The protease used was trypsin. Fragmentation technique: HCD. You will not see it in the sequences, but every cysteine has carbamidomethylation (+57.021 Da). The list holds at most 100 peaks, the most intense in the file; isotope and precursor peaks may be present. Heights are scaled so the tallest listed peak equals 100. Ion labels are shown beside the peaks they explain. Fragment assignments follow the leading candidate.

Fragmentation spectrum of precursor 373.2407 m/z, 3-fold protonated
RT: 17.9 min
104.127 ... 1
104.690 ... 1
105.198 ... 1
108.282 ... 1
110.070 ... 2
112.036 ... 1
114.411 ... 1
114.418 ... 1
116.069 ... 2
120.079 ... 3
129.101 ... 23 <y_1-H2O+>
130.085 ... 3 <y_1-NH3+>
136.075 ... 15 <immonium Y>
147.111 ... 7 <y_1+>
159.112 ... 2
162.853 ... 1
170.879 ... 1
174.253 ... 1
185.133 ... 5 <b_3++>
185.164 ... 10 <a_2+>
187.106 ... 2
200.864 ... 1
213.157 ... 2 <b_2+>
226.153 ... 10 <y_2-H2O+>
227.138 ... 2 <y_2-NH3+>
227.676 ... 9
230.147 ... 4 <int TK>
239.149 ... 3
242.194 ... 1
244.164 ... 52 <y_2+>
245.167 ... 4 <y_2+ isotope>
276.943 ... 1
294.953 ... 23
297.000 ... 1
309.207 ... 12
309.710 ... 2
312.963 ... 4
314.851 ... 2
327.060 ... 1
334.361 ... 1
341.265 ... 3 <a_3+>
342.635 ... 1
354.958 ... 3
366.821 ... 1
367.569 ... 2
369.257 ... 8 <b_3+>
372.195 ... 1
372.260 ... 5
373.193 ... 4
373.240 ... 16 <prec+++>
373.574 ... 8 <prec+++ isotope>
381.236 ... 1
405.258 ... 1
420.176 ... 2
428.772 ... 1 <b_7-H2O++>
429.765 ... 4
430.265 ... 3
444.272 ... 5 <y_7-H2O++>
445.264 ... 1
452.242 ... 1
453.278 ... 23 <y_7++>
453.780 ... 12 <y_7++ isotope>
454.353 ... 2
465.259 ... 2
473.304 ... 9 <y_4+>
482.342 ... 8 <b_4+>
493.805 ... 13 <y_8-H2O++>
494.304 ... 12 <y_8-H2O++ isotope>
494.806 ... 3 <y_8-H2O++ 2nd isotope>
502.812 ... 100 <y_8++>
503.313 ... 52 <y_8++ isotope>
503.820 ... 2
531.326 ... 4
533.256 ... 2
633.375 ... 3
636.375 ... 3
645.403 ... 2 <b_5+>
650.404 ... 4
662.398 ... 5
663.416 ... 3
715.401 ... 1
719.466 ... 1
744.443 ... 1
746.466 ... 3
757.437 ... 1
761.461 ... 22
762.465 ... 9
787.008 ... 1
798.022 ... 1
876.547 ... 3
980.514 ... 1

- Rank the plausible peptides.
    LVRIYTKPK | 99%

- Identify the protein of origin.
  Developmentally-regulated GTP-binding protein 1 (DRG1, Q9Y295), residues 291 to 299.